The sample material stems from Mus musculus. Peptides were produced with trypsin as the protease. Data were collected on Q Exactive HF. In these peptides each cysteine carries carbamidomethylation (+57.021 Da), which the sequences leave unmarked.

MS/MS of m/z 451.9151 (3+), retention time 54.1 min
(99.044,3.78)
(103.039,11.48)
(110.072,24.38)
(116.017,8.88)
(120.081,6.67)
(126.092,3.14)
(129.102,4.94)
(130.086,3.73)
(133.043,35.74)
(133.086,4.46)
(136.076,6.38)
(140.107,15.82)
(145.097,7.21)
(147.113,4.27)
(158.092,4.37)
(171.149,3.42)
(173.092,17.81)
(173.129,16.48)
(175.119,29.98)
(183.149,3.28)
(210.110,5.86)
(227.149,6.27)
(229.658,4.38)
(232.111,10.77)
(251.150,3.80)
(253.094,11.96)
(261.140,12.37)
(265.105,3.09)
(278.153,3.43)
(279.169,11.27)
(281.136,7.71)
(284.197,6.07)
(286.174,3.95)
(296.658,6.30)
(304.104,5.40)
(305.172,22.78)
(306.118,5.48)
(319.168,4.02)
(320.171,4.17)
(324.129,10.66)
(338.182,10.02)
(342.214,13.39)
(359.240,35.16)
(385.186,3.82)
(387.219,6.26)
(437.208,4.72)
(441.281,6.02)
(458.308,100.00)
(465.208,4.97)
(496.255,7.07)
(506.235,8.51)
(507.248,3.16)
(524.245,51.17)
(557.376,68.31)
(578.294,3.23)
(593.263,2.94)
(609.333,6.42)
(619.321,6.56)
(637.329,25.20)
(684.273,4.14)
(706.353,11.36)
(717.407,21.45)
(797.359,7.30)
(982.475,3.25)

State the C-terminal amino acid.
R (arginine).

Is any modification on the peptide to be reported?
Yes. What should be reported: propionylation on K10.

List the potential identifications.
SLHDALCVVK(prop)R
ID confidence: 0.90

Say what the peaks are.
immonium H 110.07; immonium C(cam) 133.04; y1-NH3 158.09; a2 173.13; y1 175.12; y3++ 229.66; int. LH 251.15; int. HD 253.09; int. VK(prop) 284.20; b6++ 319.17; b3-H2O 320.17; int. HDA 324.13; b3 338.18; y2-NH3 342.21; y2 359.24; y3-NH3 441.28; y3 458.31; b5-H2O 506.24; b5 524.25; y4 557.38; a6 609.33; b6-H2O 619.32; b6 637.33; y5 717.41; b7 797.36

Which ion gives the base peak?
The m/z 458.308 peak is y3, meaning the last 3 residues (VKR), charge 1+.

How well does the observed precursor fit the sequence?
m/z (calc) = 451.9151; error = 0.0 ppm.